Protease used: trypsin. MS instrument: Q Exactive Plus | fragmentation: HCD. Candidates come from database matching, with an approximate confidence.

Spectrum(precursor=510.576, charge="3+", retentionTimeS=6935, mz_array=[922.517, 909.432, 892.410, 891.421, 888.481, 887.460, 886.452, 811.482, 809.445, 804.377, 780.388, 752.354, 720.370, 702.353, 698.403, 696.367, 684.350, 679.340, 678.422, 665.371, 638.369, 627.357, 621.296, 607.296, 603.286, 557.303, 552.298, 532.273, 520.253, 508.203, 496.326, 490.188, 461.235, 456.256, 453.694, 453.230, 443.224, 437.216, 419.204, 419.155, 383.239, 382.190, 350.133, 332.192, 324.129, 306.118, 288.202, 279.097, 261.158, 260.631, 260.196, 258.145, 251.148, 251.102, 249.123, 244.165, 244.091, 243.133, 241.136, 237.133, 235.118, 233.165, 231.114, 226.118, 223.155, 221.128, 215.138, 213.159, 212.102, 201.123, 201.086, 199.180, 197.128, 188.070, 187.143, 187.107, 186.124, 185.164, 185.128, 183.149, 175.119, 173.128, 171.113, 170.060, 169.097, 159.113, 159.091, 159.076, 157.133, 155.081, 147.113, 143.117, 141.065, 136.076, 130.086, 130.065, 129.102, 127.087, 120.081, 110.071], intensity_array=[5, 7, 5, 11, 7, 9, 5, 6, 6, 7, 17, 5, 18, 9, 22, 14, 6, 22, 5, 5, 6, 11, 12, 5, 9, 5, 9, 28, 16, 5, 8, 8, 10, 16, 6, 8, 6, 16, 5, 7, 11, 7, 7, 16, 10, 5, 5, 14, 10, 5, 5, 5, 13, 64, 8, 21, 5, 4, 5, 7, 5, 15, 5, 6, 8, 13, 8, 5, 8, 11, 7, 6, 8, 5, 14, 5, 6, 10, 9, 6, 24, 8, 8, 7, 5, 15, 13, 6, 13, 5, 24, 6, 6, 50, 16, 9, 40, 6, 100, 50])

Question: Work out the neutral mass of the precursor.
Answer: 1528.706 Da, obtained as 3 × (m/z − 1.00728).

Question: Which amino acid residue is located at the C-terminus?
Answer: K, lysine.

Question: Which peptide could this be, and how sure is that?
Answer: DYASALETFAEGQK, near certain

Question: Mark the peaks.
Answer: 120.081 -> imm. F, 129.102 -> y1-H2O, 130.086 -> y1-NH3, 136.076 -> imm. Y, 147.113 -> y1, 251.102 -> a2, 258.145 -> y2-NH3, 279.097 -> b2, 332.192 -> y3, 350.133 -> b3, 419.155 -> b4-H2O, 443.224 -> y4-H2O, 461.235 -> y4, 490.188 -> b5-H2O, 508.203 -> b5, 532.273 -> y5, 679.340 -> y6, 780.388 -> y7, 891.421 -> y8-H2O, 892.410 -> y8-NH3, 909.432 -> y8